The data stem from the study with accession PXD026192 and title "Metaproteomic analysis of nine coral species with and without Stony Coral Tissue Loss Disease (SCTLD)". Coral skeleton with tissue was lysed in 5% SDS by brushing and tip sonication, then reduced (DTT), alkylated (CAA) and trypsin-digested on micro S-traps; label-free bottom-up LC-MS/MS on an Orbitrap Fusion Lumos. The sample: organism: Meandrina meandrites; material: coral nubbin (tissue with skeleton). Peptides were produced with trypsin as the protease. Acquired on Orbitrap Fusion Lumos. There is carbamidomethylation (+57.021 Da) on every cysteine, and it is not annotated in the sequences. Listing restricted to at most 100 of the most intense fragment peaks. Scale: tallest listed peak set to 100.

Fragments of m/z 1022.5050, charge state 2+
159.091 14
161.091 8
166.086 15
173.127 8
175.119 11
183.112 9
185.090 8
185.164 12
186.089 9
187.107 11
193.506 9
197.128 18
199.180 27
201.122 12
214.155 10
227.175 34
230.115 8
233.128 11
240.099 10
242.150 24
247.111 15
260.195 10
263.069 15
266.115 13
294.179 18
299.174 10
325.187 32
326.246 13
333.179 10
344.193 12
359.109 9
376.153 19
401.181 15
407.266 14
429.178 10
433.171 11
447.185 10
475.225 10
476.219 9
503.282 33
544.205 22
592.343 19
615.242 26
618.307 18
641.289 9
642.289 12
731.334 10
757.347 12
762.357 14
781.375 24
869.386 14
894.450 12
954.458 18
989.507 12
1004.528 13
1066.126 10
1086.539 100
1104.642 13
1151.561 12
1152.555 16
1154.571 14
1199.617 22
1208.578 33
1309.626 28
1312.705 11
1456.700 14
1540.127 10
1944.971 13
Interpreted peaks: none
Proposed peptide: no confident match
Measured neutral mass: 2042.995 Da